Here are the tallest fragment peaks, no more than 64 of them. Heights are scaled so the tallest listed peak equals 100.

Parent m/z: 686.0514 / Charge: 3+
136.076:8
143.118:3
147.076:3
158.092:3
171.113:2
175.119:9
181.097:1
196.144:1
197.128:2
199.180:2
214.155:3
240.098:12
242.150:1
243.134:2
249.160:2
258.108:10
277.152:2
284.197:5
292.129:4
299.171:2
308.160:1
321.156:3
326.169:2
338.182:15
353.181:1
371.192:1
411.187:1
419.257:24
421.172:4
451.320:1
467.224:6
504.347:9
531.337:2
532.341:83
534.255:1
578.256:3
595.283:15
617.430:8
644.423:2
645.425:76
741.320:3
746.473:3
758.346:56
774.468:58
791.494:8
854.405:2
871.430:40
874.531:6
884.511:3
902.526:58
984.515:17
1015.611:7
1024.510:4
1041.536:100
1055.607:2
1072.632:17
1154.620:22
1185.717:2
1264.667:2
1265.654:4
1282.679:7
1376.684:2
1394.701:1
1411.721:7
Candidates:
1) [TMTpro]-NLIEQIGLLYQEYR (99%)
PTMs: a TMTpro tag on the N-terminus
Share of listed intensity explained: 96%
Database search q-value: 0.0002
Source protein: Ephexin-1 (Ngef, Q5BKC9)
Residues the ladder does not order: none
Interpreted peaks: y1 175.119; y2 338.182; y3 467.224; y4 595.283; y5 758.346; y6 871.430; y7 984.515; y8 1041.536; y9 1154.620; y10 1282.679; y11 1411.721; b1 419.257; b2 532.341; b3 645.425; b4 774.468; b5 902.526; b6 1015.611; b7 1072.632; b8 1185.717; y1-17 158.092; y2-17 321.156; y4-17 578.256; y5-17 741.320; y6-17 854.405; y8-17 1024.510; y10-18 1264.667; y10-17 1265.654; y11-17 1394.701; b5-18 884.511; b7-17 1055.607; a2 504.347; a3 617.430; a4 746.473; a5 874.531; internal-IG-28 143.118; internal-IG 171.113; internal-QI-28 214.155; internal-EQ-18 240.098; internal-QI 242.150; internal-IE 243.134; internal-EQ 258.108; internal-IGL 284.197; internal-YQ 292.129; internal-QIG 299.171; internal-IEQ-18 353.181; internal-IEQ 371.192; internal-YQE 421.172; internal-LYQE 534.255; imm. Y 136.076

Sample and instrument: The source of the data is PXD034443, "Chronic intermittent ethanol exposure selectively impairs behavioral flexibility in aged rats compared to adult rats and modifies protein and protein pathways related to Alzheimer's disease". The specimen is from Rattus norvegicus. Sample conditions: material: hippocampus; time: aged (70 weeks old at start); tmt mix: ethanol gavage and water gavage rats; fraction: 14. Enzymatic digestion was performed using trypsin. The experiment used Q Exactive HF as its mass spectrometer.